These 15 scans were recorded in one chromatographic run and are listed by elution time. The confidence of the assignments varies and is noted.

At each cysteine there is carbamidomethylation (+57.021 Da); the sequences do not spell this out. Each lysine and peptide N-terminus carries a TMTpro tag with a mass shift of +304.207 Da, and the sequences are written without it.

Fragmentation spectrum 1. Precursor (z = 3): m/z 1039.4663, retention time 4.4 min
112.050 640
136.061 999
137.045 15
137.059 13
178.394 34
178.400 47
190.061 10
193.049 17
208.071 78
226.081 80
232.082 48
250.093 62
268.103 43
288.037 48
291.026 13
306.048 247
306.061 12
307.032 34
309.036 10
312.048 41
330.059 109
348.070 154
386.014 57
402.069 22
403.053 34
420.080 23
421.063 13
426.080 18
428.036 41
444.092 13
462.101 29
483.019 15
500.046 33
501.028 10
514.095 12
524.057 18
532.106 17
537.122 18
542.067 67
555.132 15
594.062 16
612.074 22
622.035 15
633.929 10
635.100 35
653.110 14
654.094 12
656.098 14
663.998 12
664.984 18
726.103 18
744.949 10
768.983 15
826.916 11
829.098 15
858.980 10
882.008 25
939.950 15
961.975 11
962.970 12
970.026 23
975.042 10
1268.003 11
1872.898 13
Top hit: none found
Measured neutral mass: 3115.377 Da

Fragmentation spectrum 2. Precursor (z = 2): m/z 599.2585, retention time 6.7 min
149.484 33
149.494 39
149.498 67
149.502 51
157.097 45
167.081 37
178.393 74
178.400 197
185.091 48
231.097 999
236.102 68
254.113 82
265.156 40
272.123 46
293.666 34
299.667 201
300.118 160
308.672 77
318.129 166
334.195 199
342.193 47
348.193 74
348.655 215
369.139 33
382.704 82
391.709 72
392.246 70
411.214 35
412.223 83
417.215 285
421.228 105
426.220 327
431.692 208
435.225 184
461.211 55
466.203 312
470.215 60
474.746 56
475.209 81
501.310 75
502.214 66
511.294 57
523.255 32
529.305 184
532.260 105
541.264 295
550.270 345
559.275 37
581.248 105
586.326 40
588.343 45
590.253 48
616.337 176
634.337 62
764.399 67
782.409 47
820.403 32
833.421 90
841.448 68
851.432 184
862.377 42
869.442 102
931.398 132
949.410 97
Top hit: not identified
Measured neutral mass: 1196.502 Da

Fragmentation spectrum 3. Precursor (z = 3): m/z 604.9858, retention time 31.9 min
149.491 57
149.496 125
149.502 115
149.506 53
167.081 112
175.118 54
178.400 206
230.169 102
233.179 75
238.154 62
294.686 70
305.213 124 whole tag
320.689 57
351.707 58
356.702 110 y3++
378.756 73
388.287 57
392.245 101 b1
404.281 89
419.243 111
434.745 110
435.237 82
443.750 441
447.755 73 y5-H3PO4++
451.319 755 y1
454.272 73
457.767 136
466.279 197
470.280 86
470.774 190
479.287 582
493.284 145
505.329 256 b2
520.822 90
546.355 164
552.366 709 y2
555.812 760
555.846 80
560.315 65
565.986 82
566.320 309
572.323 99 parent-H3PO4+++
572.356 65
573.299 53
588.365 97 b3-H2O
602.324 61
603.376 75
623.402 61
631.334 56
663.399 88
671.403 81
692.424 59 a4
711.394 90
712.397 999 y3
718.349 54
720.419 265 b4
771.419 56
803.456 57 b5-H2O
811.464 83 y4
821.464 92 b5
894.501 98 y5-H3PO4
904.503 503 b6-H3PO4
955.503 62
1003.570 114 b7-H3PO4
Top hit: SITNTT[Phospho]VCTK - 0.90; alternatively SIT[Phospho]NTTVCTK - 0.05
The doubt is over which residue is modified.
Cleavages seen: 8 of 9
Measured neutral mass: 1811.936 Da

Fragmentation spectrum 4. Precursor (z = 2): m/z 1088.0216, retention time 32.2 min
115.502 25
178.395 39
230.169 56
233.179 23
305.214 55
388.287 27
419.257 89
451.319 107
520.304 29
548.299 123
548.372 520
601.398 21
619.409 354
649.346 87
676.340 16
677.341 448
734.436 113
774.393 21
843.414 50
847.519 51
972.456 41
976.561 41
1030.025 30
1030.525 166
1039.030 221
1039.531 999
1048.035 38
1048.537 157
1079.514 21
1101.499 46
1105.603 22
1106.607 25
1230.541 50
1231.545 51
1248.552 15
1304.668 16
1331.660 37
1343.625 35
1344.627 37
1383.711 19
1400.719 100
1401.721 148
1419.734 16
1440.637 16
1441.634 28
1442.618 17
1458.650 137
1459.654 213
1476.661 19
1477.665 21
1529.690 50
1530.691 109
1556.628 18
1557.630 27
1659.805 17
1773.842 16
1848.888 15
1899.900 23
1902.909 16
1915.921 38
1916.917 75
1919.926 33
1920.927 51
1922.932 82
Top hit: no reliable match
Measured neutral mass: 2174.029 Da

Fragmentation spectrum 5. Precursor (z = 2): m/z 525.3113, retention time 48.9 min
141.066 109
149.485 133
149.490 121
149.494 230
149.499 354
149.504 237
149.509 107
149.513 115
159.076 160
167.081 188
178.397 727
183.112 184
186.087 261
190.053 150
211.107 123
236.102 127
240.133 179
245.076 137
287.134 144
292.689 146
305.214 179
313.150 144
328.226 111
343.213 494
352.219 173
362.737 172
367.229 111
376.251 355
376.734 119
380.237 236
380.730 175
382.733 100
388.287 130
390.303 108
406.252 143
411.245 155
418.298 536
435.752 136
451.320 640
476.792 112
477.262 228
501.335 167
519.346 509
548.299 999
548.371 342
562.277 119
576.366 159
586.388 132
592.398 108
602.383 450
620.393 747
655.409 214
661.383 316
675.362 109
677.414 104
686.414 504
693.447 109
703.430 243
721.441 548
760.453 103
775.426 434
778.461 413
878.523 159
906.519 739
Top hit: no confident match
Measured neutral mass: 1048.608 Da

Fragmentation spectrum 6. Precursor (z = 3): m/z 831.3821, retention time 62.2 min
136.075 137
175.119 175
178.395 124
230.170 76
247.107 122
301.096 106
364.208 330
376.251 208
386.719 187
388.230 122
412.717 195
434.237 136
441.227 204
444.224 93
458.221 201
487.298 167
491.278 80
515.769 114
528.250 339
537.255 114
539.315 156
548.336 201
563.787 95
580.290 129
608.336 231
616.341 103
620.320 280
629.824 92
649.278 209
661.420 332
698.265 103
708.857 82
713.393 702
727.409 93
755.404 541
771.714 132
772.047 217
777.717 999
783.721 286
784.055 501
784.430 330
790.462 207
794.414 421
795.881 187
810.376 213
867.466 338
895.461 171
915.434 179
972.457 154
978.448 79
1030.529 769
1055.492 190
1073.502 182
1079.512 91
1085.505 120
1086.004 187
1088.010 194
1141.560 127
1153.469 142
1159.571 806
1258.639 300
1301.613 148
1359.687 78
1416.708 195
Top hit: no confident match
Measured neutral mass: 2491.124 Da

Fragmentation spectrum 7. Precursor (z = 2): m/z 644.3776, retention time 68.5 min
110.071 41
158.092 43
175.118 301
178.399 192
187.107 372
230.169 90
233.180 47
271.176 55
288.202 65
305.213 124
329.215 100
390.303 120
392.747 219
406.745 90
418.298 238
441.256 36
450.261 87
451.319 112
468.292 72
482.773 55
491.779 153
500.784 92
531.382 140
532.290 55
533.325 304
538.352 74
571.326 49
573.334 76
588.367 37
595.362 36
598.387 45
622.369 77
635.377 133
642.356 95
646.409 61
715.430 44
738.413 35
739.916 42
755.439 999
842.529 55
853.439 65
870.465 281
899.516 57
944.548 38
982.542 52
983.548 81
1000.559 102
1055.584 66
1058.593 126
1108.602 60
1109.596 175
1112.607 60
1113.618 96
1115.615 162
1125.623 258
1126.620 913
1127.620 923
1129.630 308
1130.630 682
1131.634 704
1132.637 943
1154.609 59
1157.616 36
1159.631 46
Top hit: no reliable match
Measured neutral mass: 1286.741 Da

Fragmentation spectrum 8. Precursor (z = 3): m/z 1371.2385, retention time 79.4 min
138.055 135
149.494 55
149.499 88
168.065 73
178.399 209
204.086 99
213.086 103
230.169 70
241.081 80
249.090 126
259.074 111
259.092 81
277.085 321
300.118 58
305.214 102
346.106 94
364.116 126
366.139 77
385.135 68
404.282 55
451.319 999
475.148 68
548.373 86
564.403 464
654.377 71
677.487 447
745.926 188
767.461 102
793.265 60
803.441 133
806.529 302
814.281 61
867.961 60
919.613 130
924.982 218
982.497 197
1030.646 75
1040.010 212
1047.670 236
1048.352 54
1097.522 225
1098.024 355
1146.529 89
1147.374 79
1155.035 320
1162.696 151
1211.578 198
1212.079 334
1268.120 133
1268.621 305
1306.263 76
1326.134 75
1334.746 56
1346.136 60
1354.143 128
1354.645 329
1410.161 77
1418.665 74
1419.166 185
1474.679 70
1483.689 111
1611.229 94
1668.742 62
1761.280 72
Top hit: no reliable match
Measured neutral mass: 4110.694 Da

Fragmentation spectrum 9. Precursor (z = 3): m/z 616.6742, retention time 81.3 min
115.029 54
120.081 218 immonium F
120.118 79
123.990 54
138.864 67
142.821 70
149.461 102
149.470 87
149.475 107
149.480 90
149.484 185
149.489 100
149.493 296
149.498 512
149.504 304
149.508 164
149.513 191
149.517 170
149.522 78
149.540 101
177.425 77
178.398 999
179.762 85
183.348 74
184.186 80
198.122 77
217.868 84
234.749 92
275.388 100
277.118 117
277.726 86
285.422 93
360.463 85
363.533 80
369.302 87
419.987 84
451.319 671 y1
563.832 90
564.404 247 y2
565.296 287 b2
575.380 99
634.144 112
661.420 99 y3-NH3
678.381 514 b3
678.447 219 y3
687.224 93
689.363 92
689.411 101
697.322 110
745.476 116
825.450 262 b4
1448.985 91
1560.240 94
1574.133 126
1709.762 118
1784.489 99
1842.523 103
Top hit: EMIFEDTNLK - 0.95
Cleavages seen: 6 of 9
Measured neutral mass: 1847.001 Da

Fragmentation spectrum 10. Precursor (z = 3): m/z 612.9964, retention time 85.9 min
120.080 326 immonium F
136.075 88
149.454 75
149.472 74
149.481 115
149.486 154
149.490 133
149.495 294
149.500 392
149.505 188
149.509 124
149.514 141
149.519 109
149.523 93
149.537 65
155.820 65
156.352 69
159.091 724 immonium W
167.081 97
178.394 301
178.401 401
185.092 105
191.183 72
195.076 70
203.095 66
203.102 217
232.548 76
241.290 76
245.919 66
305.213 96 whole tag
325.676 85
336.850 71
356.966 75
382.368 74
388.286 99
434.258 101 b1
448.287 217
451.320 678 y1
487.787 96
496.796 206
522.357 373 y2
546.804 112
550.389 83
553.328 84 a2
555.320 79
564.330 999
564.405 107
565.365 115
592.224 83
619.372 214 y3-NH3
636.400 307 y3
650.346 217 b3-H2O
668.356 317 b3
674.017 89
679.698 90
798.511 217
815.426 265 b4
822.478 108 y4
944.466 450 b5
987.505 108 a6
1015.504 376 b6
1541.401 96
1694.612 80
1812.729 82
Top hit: EFSFEAWNAK - 0.99
Cleavages seen: 8 of 9
Measured neutral mass: 1835.967 Da

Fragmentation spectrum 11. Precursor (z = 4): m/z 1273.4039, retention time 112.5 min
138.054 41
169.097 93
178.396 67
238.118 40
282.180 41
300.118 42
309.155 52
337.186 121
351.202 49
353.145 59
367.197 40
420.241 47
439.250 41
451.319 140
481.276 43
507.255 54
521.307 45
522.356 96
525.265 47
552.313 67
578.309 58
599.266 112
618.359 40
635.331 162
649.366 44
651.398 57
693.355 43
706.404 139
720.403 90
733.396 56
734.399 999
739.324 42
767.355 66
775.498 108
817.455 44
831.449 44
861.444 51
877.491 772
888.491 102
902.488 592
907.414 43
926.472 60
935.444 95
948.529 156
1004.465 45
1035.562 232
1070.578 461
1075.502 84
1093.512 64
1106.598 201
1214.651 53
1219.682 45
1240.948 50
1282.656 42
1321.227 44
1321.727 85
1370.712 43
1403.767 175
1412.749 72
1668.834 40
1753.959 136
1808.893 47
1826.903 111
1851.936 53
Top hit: unassigned
Measured neutral mass: 5089.586 Da

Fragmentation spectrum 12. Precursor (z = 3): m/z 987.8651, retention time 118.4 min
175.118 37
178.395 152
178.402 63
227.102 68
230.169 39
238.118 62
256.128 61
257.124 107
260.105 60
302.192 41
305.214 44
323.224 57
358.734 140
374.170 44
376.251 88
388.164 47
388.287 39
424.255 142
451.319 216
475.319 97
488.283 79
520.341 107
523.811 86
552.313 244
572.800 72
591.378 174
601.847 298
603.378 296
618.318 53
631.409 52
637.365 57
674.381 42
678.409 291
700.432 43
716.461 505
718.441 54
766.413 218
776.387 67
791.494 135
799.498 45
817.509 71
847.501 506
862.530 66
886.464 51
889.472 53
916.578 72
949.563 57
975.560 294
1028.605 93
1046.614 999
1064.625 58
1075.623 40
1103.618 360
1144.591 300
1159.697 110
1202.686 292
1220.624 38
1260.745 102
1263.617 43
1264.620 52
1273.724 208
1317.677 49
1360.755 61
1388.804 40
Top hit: no confident match
Measured neutral mass: 2960.573 Da

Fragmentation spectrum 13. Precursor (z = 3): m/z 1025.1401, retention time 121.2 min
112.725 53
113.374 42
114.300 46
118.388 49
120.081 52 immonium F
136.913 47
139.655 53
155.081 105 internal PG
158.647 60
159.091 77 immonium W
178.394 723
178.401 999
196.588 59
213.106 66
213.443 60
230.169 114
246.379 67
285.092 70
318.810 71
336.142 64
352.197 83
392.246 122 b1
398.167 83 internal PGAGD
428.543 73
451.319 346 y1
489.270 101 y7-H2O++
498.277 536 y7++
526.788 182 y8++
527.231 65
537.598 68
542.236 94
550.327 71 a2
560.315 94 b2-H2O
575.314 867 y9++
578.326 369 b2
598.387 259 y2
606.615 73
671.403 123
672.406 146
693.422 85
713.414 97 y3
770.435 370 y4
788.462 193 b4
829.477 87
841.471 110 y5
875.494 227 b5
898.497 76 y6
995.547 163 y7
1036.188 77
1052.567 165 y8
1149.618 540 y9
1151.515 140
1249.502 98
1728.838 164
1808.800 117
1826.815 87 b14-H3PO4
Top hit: SWPLSIS[Phospho]DS[Phospho]DSGLDPGPGAGDFK - 0.40; alternatively SWPLSIS[Phospho]DSDS[Phospho]GLDPGPGAGDFK - 0.35; alternatively SWPLSISDS[Phospho]DS[Phospho]GLDPGPGAGDFK - 0.15
The doubt is over which residue is modified.
Measured neutral mass: 3072.398 Da

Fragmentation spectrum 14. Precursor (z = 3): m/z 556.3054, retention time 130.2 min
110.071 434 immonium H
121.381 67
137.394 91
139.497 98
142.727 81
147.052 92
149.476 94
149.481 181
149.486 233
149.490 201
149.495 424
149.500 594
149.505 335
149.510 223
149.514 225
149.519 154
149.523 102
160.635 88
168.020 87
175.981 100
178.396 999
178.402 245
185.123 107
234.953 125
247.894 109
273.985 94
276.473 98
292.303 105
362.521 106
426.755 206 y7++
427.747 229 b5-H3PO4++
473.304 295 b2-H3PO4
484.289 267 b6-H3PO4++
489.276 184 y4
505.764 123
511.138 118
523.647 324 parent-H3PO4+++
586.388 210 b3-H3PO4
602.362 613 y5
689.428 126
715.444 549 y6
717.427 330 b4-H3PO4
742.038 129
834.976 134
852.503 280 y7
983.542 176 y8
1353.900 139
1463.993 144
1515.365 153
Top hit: S[Phospho]VIMHLLSQVR - 0.95
Cleavages seen: 5 of 10
Measured neutral mass: 1665.894 Da

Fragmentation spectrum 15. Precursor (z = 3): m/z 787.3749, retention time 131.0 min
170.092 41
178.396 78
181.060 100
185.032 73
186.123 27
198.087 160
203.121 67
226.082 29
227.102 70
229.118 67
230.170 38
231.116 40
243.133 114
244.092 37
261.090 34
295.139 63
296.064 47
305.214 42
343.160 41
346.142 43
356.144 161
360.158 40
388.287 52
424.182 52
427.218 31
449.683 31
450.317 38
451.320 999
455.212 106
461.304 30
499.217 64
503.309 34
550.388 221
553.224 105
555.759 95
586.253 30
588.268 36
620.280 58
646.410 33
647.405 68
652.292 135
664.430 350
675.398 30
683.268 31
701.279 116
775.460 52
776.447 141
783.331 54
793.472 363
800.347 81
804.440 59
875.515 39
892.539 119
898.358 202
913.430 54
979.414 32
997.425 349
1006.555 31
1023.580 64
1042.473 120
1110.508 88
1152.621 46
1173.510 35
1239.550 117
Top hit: no peptide assigned
Measured neutral mass: 2359.103 Da

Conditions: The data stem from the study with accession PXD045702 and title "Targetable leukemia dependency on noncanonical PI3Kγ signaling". This one is from Homo sapiens. The study examines the dependency of acute leukemia cells on noncanonical PI3Kγ signaling, including PAK1 as a substrate, and the effects of the PI3Kγ inhibitor eganelisib. These runs are two injections of one TMTpro-18plex multiplexed phosphopeptide-enriched sample, so the conditions are mixed within each run. Recorded for this sample: extract: phosphopeptide enrichment (Fe-NTA). The digesting enzyme was trypsin. Fragment spectra were generated by HCD and measured on Orbitrap Fusion Lumos.